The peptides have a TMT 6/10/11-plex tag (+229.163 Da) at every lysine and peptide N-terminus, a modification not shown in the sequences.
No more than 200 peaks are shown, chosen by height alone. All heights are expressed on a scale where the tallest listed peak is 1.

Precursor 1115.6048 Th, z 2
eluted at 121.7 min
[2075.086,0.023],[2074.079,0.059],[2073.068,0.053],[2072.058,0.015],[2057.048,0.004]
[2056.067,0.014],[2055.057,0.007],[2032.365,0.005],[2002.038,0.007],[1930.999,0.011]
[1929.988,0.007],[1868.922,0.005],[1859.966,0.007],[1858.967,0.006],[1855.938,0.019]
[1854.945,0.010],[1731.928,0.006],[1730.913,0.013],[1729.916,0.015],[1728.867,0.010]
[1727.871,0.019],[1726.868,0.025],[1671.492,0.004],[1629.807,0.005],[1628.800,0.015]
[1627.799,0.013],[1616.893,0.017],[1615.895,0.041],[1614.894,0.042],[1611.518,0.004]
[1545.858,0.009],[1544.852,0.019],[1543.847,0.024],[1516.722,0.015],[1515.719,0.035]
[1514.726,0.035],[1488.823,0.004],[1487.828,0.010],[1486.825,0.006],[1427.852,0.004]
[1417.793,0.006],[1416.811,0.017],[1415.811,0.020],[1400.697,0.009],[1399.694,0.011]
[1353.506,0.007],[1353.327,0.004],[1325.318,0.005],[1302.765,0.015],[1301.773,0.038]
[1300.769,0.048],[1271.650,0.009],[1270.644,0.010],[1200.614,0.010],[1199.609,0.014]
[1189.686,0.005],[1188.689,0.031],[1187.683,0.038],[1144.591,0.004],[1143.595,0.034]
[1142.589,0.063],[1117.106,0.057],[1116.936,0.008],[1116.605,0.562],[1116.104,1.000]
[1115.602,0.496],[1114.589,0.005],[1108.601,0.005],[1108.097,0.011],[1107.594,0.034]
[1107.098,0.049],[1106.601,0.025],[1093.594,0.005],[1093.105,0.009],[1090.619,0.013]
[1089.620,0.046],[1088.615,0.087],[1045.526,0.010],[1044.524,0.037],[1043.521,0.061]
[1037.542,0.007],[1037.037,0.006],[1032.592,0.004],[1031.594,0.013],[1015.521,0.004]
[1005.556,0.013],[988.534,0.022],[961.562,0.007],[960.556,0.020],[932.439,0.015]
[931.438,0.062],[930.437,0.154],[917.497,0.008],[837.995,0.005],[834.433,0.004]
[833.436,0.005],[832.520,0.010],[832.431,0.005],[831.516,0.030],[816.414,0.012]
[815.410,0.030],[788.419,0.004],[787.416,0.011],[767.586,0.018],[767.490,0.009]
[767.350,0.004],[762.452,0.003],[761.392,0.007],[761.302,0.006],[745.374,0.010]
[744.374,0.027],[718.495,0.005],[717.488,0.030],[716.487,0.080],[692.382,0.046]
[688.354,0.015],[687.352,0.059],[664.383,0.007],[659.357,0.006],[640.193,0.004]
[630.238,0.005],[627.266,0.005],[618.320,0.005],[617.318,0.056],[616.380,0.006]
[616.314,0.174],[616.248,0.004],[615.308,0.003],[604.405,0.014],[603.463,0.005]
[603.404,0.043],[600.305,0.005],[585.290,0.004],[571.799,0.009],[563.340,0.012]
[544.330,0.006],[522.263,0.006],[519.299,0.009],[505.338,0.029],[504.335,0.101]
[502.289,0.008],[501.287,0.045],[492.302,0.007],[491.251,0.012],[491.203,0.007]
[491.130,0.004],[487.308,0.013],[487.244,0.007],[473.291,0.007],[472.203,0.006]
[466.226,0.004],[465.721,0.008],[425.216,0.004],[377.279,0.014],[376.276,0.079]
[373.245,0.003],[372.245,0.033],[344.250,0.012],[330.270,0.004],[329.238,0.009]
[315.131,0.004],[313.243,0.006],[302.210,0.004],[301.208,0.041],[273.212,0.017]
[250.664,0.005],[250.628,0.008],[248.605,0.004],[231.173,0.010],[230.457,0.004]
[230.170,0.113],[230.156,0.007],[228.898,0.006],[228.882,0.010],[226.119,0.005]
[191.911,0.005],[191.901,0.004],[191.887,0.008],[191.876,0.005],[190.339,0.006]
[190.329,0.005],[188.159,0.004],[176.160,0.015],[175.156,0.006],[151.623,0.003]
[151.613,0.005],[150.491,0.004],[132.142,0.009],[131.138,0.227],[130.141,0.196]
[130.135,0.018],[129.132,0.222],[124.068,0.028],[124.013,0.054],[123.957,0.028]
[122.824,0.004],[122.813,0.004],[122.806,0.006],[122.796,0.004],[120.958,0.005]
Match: AAEDAGADIVGAEDLVQK - 99%
Formula: C90[13C]8H162N22[15N]2O34 | Calculated mass: 2229.1894 Da | Explained intensity: 86% | Backbone bonds with an ion: 17 of 17 | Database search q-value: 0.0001 | Protein's organism: Lacticaseibacillus rhamnosus | Precursor neutral mass: 2229.195 Da
Fragment ions:
129.13 → reporter ion
130.14 → reporter ion
130.14 → reporter ion
131.14 → reporter ion
132.14 → reporter ion 13C
230.17 → tag ion
231.17 → tag ion 13C
273.21 → a1
301.21 → b1
302.21 → b1 13C
315.13 → internal DAGA
344.25 → a2
372.25 → b2
373.25 → b2 13C
376.28 → y1
377.28 → y1 13C
473.29 → a3
487.31 → y2-17
501.29 → b3
502.29 → b3 13C
504.34 → y2
505.34 → y2 13C
603.40 → y3
604.41 → y3 13C
616.31 → b4
617.32 → b4 13C
618.32 → b4 13C2
659.36 → a5
687.35 → b5
688.35 → b5 13C
716.49 → y4
717.49 → y4 13C
718.50 → y4 13C2
744.37 → b6
745.37 → b6 13C
787.42 → a7
788.42 → a7 13C
815.41 → b7
816.41 → b7 13C
831.52 → y5
832.52 → y5 13C
930.44 → b8
931.44 → b8 13C
932.44 → b8 13C2
960.56 → y6
961.56 → y6 13C
1015.52 → a9
1031.59 → y7
1032.59 → y7 13C
1043.52 → b9
1044.52 → b9 13C
1045.53 → b9 13C2
1088.62 → y8
1089.62 → y8 13C
1090.62 → y8 13C2
1106.60 → precursor-18^2+
1107.10 → precursor-17^2+
1107.59 → precursor-17^2+ 13C
1108.10 → precursor-17^2+ 13C2
1108.60 → precursor-17^2+ 13C3
1114.59 → a10
1115.60 → precursor^2+
1116.10 → precursor^2+ 13C
1116.61 → precursor^2+ 13C2
1117.11 → precursor^2+ 13C3
1142.59 → b10
1143.60 → b10 13C
1144.59 → b10 13C2
1187.68 → y9
1188.69 → y9 13C
1189.69 → y9 13C2
1199.61 → b11
1200.61 → b11 13C
1270.64 → b12
1271.65 → b12 13C
1300.77 → y10
1301.77 → y10 13C
1399.69 → b13
1400.70 → b13 13C
1486.83 → y12
1514.73 → b14
1515.72 → b14 13C
1516.72 → b14 13C2
1543.85 → y13
1544.85 → y13 13C
1545.86 → y13 13C2
1614.89 → y14
1615.90 → y14 13C
1616.89 → y14 13C2
1627.80 → b15
1628.80 → b15 13C
1629.81 → b15 13C2
1726.87 → b16
1727.87 → b16 13C
1728.87 → b16 13C2
1729.92 → y15
1730.91 → y15 13C
1731.93 → y15 13C2
1854.95 → b17
1855.94 → b17 13C
1858.97 → y16
1859.97 → y16 13C
1929.99 → y17
1931.00 → y17 13C

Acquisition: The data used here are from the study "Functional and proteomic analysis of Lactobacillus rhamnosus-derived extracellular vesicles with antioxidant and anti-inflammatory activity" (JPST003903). Biological source: Lacticaseibacillus rhamnosus. The sample: strain: BS-Pro-8 (KCTC 15876BP); material: bacterial vesicles (extracellular vesicles and cell-derived vesicles, pooled); method: TMT 6-plex, nano-LC C18, Orbitrap Exploris 480; tmt channels: extracellular vesicles and cell-derived vesicles. Enzymatic digestion was performed using trypsin. Acquired with HCD fragmentation.